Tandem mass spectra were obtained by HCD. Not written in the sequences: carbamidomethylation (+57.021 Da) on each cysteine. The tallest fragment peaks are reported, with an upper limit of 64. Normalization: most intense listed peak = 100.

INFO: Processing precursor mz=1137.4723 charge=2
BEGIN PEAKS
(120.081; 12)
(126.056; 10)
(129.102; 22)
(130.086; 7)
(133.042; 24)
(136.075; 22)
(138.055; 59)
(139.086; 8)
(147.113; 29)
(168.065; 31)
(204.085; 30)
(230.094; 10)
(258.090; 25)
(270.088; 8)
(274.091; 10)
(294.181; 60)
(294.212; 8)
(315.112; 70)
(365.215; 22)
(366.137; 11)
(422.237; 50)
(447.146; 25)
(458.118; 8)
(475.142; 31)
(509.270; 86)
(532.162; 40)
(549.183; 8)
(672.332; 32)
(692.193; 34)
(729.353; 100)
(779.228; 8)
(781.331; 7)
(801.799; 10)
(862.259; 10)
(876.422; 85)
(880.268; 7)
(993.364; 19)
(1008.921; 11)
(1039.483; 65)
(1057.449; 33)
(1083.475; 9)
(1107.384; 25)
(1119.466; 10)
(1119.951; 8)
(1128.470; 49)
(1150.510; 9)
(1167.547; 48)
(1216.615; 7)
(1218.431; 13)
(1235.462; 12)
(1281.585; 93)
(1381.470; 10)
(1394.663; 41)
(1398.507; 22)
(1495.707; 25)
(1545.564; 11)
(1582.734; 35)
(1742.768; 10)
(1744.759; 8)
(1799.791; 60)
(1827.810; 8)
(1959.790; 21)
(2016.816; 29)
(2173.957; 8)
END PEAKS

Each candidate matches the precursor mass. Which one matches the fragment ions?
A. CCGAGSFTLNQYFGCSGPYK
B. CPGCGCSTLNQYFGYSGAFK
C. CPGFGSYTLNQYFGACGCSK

B, that is, CPGCGCSTLNQYFGYSGAFK. Ion matches (b and y): 2 for A, 30 for B and 5 for C.

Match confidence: 99%
Fragment matches:
- 147.113: y1
- 294.181: y2
- 365.215: y3
- 422.237: y4
- 509.270: y5
- 672.332: y6
- 729.353: y7
- 876.422: y8
- 1039.483: y9
- 1167.547: y10
- 1281.585: y11
- 1394.663: y12
- 1495.707: y13
- 1582.734: y14
- 1742.768: y15
- 1799.791: y16
- 1008.921: y18++
- 1057.449: y19++
- 258.090: b2
- 315.112: b3
- 475.142: b4
- 532.162: b5
- 692.193: b6
- 779.228: b7
- 880.268: b8
- 993.364: b9
- 1107.384: b10
- 1235.462: b11
- 1398.507: b12
- 1545.564: b13
- 129.102: y1-H2O
- 130.086: y1-NH3
- 1150.510: y10-NH3
- 862.259: b8-H2O
- 1218.431: b11-NH3
- 1381.470: b12-NH3
- 133.042: a1
- 230.094: a2
- 447.146: a4
- 1128.470: precursor-H2O++
- 120.081: Imm-F
- 136.075: Imm-Y